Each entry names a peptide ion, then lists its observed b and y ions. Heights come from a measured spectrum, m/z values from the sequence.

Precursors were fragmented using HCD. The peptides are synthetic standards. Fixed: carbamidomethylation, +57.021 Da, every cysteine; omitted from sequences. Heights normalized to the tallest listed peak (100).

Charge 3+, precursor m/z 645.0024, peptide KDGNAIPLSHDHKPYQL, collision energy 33
132.1019|23 (y1); 244.1292|31 (b2); 260.1605|35 (y2); 300.1610|10 (b6^2); 301.1506|9 (b3);
348.6874|11 (b7^2); 393.2189|3 (y6^2); 415.1936|12 (b4); 423.2238|7 (y3); 450.7323|3 (y7^2);
486.2307|57 (b5); 517.2749|8 (b10^2); 519.2618|18 (y8^2); 520.2766|56 (y4); 562.7778|16 (y9^2);
574.7884|23 (b11^2); 599.3148|100 (b6); 619.3198|2 (y10^2); 643.3178|19 (b12^2); 648.3715|22 (y5);
667.8462|55 (y11^2); 696.3675|5 (b7); 707.3653|21 (b13^2); 724.3882|10 (y12^2); 759.9068|3 (y13^2);
785.4304|21 (y6); 809.4516|10 (b8); 837.4233|9 (b15^2); 845.4390|8 (y15^2); 896.4836|10 (b9);
900.4574|12 (y7); 901.4526|7 (b16^2); 902.9525|10 (y16^2); 1037.5164|6 (y8); 1124.5483|9 (y9);
1148.5695|4 (b11); 1237.6324|3 (y10); 1285.6284|4 (b12); 1334.6852|14 (y11)

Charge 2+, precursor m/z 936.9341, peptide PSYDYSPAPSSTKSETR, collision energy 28
175.1190|2 (y1); 185.0921|6 (b2); 276.1666|15 (y2); 348.1554|5 (b3); 405.2092|1 (y3);
463.1823|38 (b4); 492.2412|5 (y4); 496.7540|3 (y9^2); 580.7990|7 (y11^2); 620.3362|3 (y5);
624.3149|5 (y12^2); 626.2457|16 (b5); 705.8466|12 (y13^2); 713.2777|25 (b6); 721.3839|3 (y6);
763.3601|5 (y14^2); 808.4159|3 (y7); 810.3304|1 (b7); 844.8917|18 (y15^2); 881.3676|13 (b8);
888.4078|13 (y16^2); 895.4479|3 (y8); 992.5007|46 (y9); 1063.5378|7 (y10); 1160.5906|100 (y11);
1247.6227|39 (y12); 1381.6271|1 (b13); 1410.6859|13 (y13); 1525.7129|3 (y14); 1597.7017|4 (b15)

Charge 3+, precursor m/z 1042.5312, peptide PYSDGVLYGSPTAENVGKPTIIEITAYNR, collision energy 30
175.1190|8 (y1); 261.1234|31 (b2); 289.1619|5 (y2); 348.1554|24 (b3); 452.2252|5 (y3);
463.1823|41 (b4); 520.2038|19 (b5); 523.2623|8 (y4); 619.2722|39 (b6); 624.3100|16 (y5);
709.9037|4 (y12^2); 732.3563|22 (b7); 737.3940|12 (y6); 738.4145|8 (y13^2); 787.9487|2 (y14^2);
844.9702|3 (y15^2); 866.4366|14 (y7); 895.4196|11 (b8); 909.4915|3 (y16^2); 945.0100|2 (y17^2);
979.5208|17 (y8); 995.5338|1 (y18^2); 1039.4731|7 (b10); 1044.0602|22 (y19^2); 1087.5762|7 (y20^2);
1092.6047|6 (y9); 1116.0869|23 (y21^2); 1193.6525|5 (y10); 1197.6187|18 (y22^2); 1237.5735|2 (b12);
1254.1606|16 (y23^2); 1290.7052|100 (y11); 1303.6948|2 (y24^2); 1332.2056|3 (y25^2); 1389.7191|1 (y26^2);
1418.8002|5 (y12); 1433.2351|3 (y27^2); 1475.8217|22 (y13); 1574.8900|3 (y14); 1688.9330|3 (y15)

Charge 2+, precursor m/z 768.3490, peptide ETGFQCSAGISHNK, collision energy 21
231.0975|12 (b2); 261.1557|27 (y2); 398.2146|20 (y3); 485.2467|94 (y4); 551.2589|15 (y10^2);
563.2460|11 (b5); 624.7932|13 (y11^2); 653.3038|100 (y12^2); 655.3522|38 (y6); 703.8277|45 (y13^2);
726.3893|24 (y7); 813.4213|40 (y8); 881.3458|18 (b8); 973.4520|79 (y9); 1051.4513|29 (b10);
1101.5106|39 (y10); 1275.5422|20 (b12)

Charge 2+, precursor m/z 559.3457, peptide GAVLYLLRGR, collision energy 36
129.0659|7 (b2); 175.1190|18 (y1); 228.1343|100 (b3); 232.1404|21 (y2); 307.7085|4 (y5^2);
341.2183|21 (b4); 388.2415|5 (y3); 389.2401|18 (y6^2); 445.7822|32 (y7^2); 495.3164|24 (y8^2);
501.3256|12 (y4); 504.2816|9 (b5); 530.8349|7 (y9^2); 614.4097|24 (y5); 617.3657|2 (b6);
777.4730|43 (y6); 886.5509|9 (b8); 890.5571|27 (y7); 943.5724|6 (b9); 989.6255|4 (y8)

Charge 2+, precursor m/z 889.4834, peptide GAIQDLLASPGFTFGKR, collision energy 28
175.1190|7 (y1); 242.1499|17 (b3); 303.2139|1 (y2); 360.2354|4 (y3); 370.2085|6 (b4);
455.2507|1 (y8^2); 485.2354|19 (b5); 498.7667|1 (y9^2); 507.3038|4 (y4); 590.8273|2 (y11^2);
598.3195|29 (b6); 608.3515|7 (y5); 647.3693|7 (y12^2); 704.8828|5 (y13^2); 711.4036|20 (b7);
755.4199|2 (y6); 768.9121|18 (y14^2); 782.4407|15 (b8); 812.4413|4 (y7); 825.4541|11 (y15^2);
860.9727|2 (y16^2); 869.4727|11 (b9); 909.4941|100 (y8); 966.5255|1 (b10); 996.5261|84 (y9);
1067.5632|100 (y10); 1180.6473|59 (y11); 1293.7313|15 (y12); 1408.7583|17 (y13); 1536.8169|4 (y14)

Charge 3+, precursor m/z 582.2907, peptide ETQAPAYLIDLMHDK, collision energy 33
147.1128|14 (y1); 200.1030|11 (y3^2); 231.0975|9 (b2); 262.1397|21 (y2); 322.1653|4 (y5^2);
359.1561|7 (b3); 379.6787|4 (y6^2); 399.1987|49 (y3); 430.1932|8 (b4); 436.2207|11 (y7^2);
492.7628|7 (y8^2); 530.2391|30 (y4); 574.2944|16 (y9^2); 598.2831|5 (b6); 609.8130|10 (y10^2);
643.3232|37 (y5); 658.3394|100 (y11^2); 693.8579|29 (y12^2); 758.3502|84 (y6); 761.3464|7 (b7);
871.4342|77 (y7); 874.4305|4 (b8); 984.5182|40 (y8); 1147.5817|35 (y9); 1218.6188|16 (y10);
1315.6715|11 (y11); 1386.7086|1 (y12)

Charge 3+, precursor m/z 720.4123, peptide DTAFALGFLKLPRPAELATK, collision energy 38
147.1128|57 (y1); 217.0819|59 (b2); 248.1605|60 (y2); 288.1190|74 (b3); 319.1976|26 (y3);
432.2816|16 (y4); 435.1874|29 (b4); 506.2245|22 (b5); 589.3344|8 (b11^2); 612.3771|35 (y11^2);
668.9192|19 (y12^2); 742.4534|24 (y13^2); 770.9641|79 (y14^2); 827.5062|66 (y15^2); 863.0247|62 (y16^2);
936.5589|23 (y17^2); 982.5680|100 (y9); 1095.6521|53 (y10); 1223.7471|50 (y11); 1336.8311|24 (y12);
1540.9210|15 (y14)

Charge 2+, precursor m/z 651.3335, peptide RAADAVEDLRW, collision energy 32
205.0972|11 (y1); 228.1455|1 (b2); 299.1826|1 (b3); 357.1825|1 (b7^2); 361.1983|3 (y2);
414.2096|33 (b4); 474.2823|95 (y3); 485.2467|3 (b5); 549.2885|14 (b10^2); 584.3151|6 (b6);
589.3093|4 (y4); 713.3577|9 (b7); 718.3519|2 (y5); 817.4203|3 (y6); 828.3846|100 (b8);
888.4574|22 (y7); 941.4687|5 (b9); 1003.4843|2 (y8); 1074.5215|3 (y9); 1145.5586|3 (y10)

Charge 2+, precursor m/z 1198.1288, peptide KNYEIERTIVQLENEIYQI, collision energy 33
260.1605|23 (y2); 406.2085|23 (b3); 423.2238|23 (y3); 574.3090|14 (b9^2); 687.8724|35 (b11^2);
744.4145|34 (b12^2); 808.9358|32 (b13^2); 865.9572|48 (b14^2); 930.4785|100 (b15^2); 987.0206|42 (b16^2);
1068.5522|24 (b17^2); 1132.5815|17 (b18^2); 1147.6106|23 (b9); 1246.6790|43 (b10)

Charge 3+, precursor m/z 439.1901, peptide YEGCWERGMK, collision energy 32
147.1128|98 (y1); 278.1533|5 (y2); 293.1132|15 (b2); 335.1747|11 (y3); 403.7025|15 (y6^2);
483.7178|27 (y7^2); 491.2759|23 (y4); 512.2286|100 (y8^2); 576.7499|44 (y9^2); 620.3185|44 (y5);
806.3978|71 (y6); 966.4284|5 (y7); 1023.4499|4 (y8)

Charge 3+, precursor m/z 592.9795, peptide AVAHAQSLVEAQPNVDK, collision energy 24
147.1128|21 (y1); 171.1128|19 (b2); 242.1499|9 (b3); 262.1397|8 (y2); 286.6556|7 (y5^2);
361.2082|6 (y3); 389.7140|19 (b8^2); 439.2481|18 (b9^2); 503.7694|34 (b10^2); 539.2880|20 (b11^2);
572.3038|100 (y5); 578.3045|11 (b6); 665.3365|23 (b7); 700.3624|22 (y6); 768.3943|11 (y14^2);
771.3995|34 (y7); 778.4206|52 (b8); 877.4890|39 (b9); 900.4421|54 (y8); 999.5106|20 (y9);
1006.5316|11 (b10)

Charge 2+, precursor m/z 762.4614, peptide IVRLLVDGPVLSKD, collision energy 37
134.0448|11 (y1); 213.1598|7 (b2); 262.1397|49 (y2); 349.1718|40 (y3); 369.2609|13 (b3);
405.2658|2 (b7^2); 433.7766|10 (b8^2); 462.2558|17 (y4); 482.3029|4 (b9^2); 482.3449|3 (b4);
531.8372|2 (b10^2); 595.4290|14 (b5); 658.3770|2 (y6); 694.4974|14 (b6); 715.3985|8 (y7);
809.5244|100 (b7); 830.4254|2 (y8); 866.5458|85 (b8); 963.5986|3 (b9); 1062.6670|43 (b10);
1155.6620|1 (y11); 1175.7511|16 (b11); 1262.7831|9 (b12)

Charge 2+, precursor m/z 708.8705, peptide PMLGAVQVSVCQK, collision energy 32
147.1128|9 (y1); 229.1005|100 (b2); 275.1714|8 (y2); 342.1846|22 (b3); 399.2061|13 (b4);
435.2020|45 (y3); 470.2432|27 (b5); 534.2704|15 (y4); 569.3116|16 (b6); 594.8239|2 (y11^2);
621.3025|54 (y5); 660.3441|2 (y12^2); 697.3702|12 (b7); 720.3709|34 (y6); 796.4386|8 (b8);
848.4294|39 (y7); 883.4706|2 (b9); 947.4979|38 (y8); 1018.5350|17 (y9); 1075.5564|65 (y10);
1188.6405|50 (y11); 1319.6810|12 (y12)